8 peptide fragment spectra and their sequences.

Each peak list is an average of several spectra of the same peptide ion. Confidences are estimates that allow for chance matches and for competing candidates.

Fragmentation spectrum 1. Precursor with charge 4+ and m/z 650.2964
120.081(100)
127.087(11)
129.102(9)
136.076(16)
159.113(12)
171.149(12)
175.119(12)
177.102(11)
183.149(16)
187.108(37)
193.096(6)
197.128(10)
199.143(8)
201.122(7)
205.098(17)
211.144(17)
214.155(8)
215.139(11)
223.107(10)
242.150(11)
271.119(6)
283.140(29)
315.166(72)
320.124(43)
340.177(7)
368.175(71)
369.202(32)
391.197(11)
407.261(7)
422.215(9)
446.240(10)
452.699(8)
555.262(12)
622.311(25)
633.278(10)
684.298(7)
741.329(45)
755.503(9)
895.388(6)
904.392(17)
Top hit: FGD[Carboxy]VGADTLGHIAEAC[Carbamidomethyl]AKGEADHGR (prob. 90%)
Formula: C107H164N34O40S
Calculated monoisotopic mass: 2597.1565 Da
Stretches of unproven order: F1-G2, D3-K18, A21-D22, H23-G24
Peak assignments:
m/z 120.081: imm F
m/z 315.166: internal KGE
m/z 741.329: y7
m/z 369.202: y3
m/z 205.098: b2
m/z 555.262: y5
m/z 175.119: y1
m/z 177.102: a2
m/z 684.298: y6

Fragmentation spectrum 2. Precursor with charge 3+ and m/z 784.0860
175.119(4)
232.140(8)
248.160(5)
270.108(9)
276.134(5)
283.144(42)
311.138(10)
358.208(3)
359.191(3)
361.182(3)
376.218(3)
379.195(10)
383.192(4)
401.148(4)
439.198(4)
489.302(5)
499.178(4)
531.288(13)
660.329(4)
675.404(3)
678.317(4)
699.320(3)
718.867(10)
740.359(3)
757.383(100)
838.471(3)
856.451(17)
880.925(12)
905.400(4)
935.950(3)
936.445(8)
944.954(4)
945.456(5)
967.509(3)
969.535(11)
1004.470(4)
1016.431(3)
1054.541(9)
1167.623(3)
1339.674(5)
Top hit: SQVLAKRMPGDLSEYSVIQTK (prob. 99%)
Formula: C102H172N28O33S
Calculated monoisotopic mass: 2349.2362 Da
Stretches of unproven order: S1-M8, G10-D11, S16-V17, T20-K21
Peak assignments:
m/z 718.867: y13²⁺
m/z 1054.541: y9
m/z 1339.674: y12
m/z 248.160: y2
m/z 489.302: y4
m/z 838.471: y7
m/z 376.218: y3
m/z 675.404: y6
m/z 359.191: y3-NH3
m/z 358.208: y3-H2O
m/z 1167.623: y10
m/z 967.509: y8

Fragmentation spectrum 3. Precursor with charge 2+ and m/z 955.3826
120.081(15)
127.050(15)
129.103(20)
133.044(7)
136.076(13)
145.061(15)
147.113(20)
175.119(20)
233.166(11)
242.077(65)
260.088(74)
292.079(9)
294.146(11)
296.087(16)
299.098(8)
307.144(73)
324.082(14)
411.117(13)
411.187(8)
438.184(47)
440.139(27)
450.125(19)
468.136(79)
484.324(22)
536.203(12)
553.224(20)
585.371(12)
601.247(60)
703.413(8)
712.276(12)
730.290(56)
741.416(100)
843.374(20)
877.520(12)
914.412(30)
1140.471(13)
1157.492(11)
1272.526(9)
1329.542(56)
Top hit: GSDY[Nitro]IGDQDAIEYMC[Carbamidomethyl]K (prob. 99%)
Formula: C78H116N20O32S2
Calculated monoisotopic mass: 1908.7506 Da
Stretches of unproven order: G1-S2, Q8-D9
Peak assignments:
m/z 468.136: b4
m/z 260.088: b3
m/z 307.144: y2
m/z 242.077: b3-H2O
m/z 601.247: y4
m/z 1329.542: y11
m/z 730.290: y5
m/z 438.184: y3
m/z 914.412: y7
m/z 440.139: a4
m/z 147.113: y1
m/z 843.374: y6
m/z 129.103: y1-H2O
m/z 450.125: b4-H2O
m/z 296.087: internal DY[Nitro]-CO
m/z 127.050: b2-H2O
m/z 145.061: b2
m/z 324.082: internal DY[Nitro]
m/z 411.117: internal SDY[Nitro]
m/z 136.076: imm Y
m/z 1140.471: y9-NH3
m/z 712.276: y5-H2O
m/z 1157.492: y9
m/z 292.079: internal MC[Carbamidomethyl]
m/z 1272.526: y10
m/z 133.044: imm C(cam)

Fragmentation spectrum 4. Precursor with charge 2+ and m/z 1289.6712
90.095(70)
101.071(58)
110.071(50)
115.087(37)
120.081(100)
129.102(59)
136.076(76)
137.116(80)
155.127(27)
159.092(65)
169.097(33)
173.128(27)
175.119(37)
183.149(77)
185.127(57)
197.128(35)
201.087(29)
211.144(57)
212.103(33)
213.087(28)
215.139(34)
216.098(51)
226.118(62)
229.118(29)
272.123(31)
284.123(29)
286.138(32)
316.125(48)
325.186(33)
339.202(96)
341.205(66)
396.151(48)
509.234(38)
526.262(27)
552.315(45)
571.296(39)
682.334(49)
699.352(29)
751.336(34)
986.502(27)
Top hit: SGGNPLQNVLGSLGGLQSSIQTEWK[Label:13C(6)15N(2)] (prob. 90%)
Formula: C105[13C]6H180N30[15N]2O38
Calculated monoisotopic mass: 2577.3278 Da
Stretches of unproven order: S1-N4, P5-L6, Q7-Q17, S18-I20, T22-E23
Peak assignments:
m/z 339.202: internal PLQ
m/z 137.116: y1-H2O
m/z 341.205: y2
m/z 159.092: imm W
m/z 101.071: imm Q
m/z 682.334: y5-NH3
m/z 316.125: b4
m/z 396.151: b5-NH3
m/z 552.315: internal PLQNV
m/z 571.296: y4
m/z 509.234: b6-NH3
m/z 751.336: b8-NH3
m/z 325.186: internal NPL
m/z 699.352: y5
m/z 526.262: b6
m/z 986.502: y8
m/z 155.127: y1

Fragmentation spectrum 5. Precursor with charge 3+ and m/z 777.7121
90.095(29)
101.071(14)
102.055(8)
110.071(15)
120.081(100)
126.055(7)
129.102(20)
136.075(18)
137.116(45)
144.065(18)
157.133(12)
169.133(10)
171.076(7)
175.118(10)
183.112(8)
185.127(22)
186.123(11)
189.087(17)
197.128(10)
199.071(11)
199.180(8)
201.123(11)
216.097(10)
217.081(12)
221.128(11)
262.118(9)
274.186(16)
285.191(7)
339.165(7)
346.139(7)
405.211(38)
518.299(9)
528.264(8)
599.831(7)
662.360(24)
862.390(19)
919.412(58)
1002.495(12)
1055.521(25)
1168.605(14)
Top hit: DTFNTEQVEVIK[Label:13C(6)15N(2)]GPSGTDYGR[Label:13C(6)15N(4)] (prob. 90%)
Formula: C87[13C]12H153N21[15N]6O37
Calculated monoisotopic mass: 2330.1145 Da
Stretches of unproven order: D1-T2, F3-V10, P14-D18, Y19-G20
Peak assignments:
m/z 120.081: imm F
m/z 919.412: y9
m/z 405.211: y3
m/z 1055.521: y10
m/z 185.127: y1
m/z 862.390: y8
m/z 136.075: imm Y
m/z 189.087: a2
m/z 101.071: imm Q
m/z 1168.605: y11
m/z 217.081: b2
m/z 199.071: b2-H2O
m/z 216.097: internal NT
m/z 262.118: internal FN
m/z 102.055: imm E
m/z 528.264: y10²⁺
m/z 346.139: b3-H2O

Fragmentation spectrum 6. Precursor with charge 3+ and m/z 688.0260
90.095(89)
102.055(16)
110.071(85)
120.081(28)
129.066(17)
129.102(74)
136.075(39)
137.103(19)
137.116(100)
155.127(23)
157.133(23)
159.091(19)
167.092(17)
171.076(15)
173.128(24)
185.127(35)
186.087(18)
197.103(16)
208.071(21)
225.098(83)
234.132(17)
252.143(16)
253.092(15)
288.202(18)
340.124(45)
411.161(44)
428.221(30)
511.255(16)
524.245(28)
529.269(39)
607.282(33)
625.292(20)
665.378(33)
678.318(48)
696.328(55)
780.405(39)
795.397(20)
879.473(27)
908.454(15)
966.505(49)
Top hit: SHDALTAVTSLSVDK[Label:13C(6)15N(2)]TSGEK[Label:13C(6)15N(2)] (prob. 99%)
Formula: C73[13C]12H144N20[15N]4O34
Calculated monoisotopic mass: 2061.0561 Da
Stretches of unproven order: S1-H2, T9-L11, S17-E19
Peak assignments:
m/z 137.116: y1-H2O
m/z 110.071: imm H
m/z 225.098: b2
m/z 696.328: b7
m/z 966.505: y9
m/z 678.318: b7-H2O
m/z 340.124: b3
m/z 411.161: b4
m/z 780.405: y7
m/z 529.269: y5
m/z 185.127: internal AL
m/z 607.282: b6-H2O
m/z 665.378: y6
m/z 428.221: y4
m/z 524.245: b5
m/z 879.473: y8
m/z 157.133: internal AL-CO
m/z 155.127: y1
m/z 795.397: b8
m/z 625.292: b6
m/z 252.143: internal DK[Label:13C(6)15N(2)]
m/z 197.103: a2
m/z 511.255: y5-H2O
m/z 102.055: imm E
m/z 253.092: internal HD

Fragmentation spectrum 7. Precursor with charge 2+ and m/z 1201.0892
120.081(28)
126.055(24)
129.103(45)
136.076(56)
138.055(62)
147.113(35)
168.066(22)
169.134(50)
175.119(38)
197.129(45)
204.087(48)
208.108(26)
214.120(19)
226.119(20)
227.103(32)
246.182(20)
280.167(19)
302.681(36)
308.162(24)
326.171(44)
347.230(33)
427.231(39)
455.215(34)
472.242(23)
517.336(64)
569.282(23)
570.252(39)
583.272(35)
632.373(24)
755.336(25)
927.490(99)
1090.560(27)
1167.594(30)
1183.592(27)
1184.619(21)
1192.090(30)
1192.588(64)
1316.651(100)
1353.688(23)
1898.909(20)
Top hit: QPVFDANKF[Deamidated]WGEYSVDGLTVK (prob. 90%)
Formula: C112H161N25O34
Calculated monoisotopic mass: 2400.1638 Da
Stretches of unproven order: Q1-P2, V3-W10, G11-D16, G17-L18
Peak assignments:
m/z 1192.588: parent-NH3²⁺
m/z 517.336: y5
m/z 136.076: imm Y
m/z 169.134: internal PV-CO
m/z 129.103: y1-H2O
m/z 197.129: internal PV
m/z 570.252: b5-NH3
m/z 147.113: y1
m/z 347.230: y3
m/z 1167.594: y11
m/z 1192.090: parent-H2O²⁺
m/z 120.081: imm F
m/z 208.108: b2-H2O
m/z 755.336: b7-NH3
m/z 308.162: b3-NH3
m/z 226.119: b2
m/z 246.182: y2

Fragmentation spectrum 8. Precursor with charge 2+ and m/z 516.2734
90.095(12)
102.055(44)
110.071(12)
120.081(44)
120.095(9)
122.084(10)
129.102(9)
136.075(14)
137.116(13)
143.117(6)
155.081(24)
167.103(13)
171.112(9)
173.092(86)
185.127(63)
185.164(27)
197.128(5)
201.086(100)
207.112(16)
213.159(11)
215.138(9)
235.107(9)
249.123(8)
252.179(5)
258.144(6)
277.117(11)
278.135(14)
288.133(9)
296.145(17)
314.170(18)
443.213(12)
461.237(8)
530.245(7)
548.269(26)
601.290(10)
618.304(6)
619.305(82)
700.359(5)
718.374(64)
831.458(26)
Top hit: AEIVASFER[Label:13C(6)15N(4)] (prob. 99%)
Formula: C39[13C]6H72N8[15N]4O15
Calculated monoisotopic mass: 1030.5323 Da
Stretches of unproven order: A1-E2
Peak assignments:
m/z 201.086: b2
m/z 173.092: a2
m/z 619.305: y5
m/z 718.374: b7
m/z 185.127: y1
m/z 120.081: imm F
m/z 102.055: imm E
m/z 185.164: internal IV-CO
m/z 548.269: y4
m/z 831.458: y7
m/z 314.170: b3
m/z 207.112: internal SF-CO
m/z 277.117: internal FE
m/z 213.159: internal IV
m/z 601.290: y5-H2O
m/z 235.107: internal SF
m/z 171.112: internal VA
m/z 249.123: internal FE-CO
m/z 461.237: y3
m/z 143.117: internal VA-CO
m/z 258.144: internal VAS
m/z 700.359: b7-H2O

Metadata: The biological material was derived from Escherichia coli. Fragment ions were generated by HCD.